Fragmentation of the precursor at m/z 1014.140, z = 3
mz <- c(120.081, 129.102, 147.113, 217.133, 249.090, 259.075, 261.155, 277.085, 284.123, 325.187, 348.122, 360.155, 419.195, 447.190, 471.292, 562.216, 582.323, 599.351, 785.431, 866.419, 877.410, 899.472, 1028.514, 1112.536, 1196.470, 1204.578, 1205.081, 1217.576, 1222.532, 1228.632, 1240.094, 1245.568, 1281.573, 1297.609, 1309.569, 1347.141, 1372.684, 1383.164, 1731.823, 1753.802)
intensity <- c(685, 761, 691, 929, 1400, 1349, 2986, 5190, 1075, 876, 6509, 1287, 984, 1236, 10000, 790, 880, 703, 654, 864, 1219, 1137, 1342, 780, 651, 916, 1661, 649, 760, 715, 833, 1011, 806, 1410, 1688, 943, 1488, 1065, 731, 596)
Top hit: M[Oxidation]EAVDAGQIEGGLPFDGSSIENWQPINK and a sodium ion in place of a proton (+21.982 Da), position not fixed by the fragments
ID confidence: highly likely
Observed mass: 3039.398 Da
Interpreted peaks:
120.081  immonium F
129.102  y(1)-H2O
147.113  y(1)
249.090  a(2)
259.075  b(2)-H2O
261.155  y(2)
277.085  b(2)
284.123  b(3)-CH4SO
325.187  int PIN
348.122  b(3)
360.155  int PFD
419.195  a(4)
447.190  b(4)
471.292  y(4)
562.216  b(5)
582.323  y(5)-NH3
599.351  y(5)
785.431  y(6)
866.419  y(15)^2
899.472  y(7)
1028.514  y(8)
1204.578  y(22)^2
1205.081  y(22)^2 13C
1228.632  y(10)
1240.094  y(23)^2
1245.568  b(13)-CH4SO
1281.573  a(13)
1297.609  y(24)^2
1309.569  b(13)
1347.141  y(25)^2
1372.684  y(12)
1731.823  y(15)

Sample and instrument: Sample details: organism: microbial mat metagenome (Epsilon- and Gammaproteobacteria); material: filamentous microbial biofilm; setting: shallow-water marine gas vent, about 3 m depth; extract: total protein, Laemmli buffer and urea, in-gel trypsin digest; method: label-free nanoLC-MS/MS, C18, Q Exactive HF, data-dependent acquisition. The proteins were cleaved with trypsin.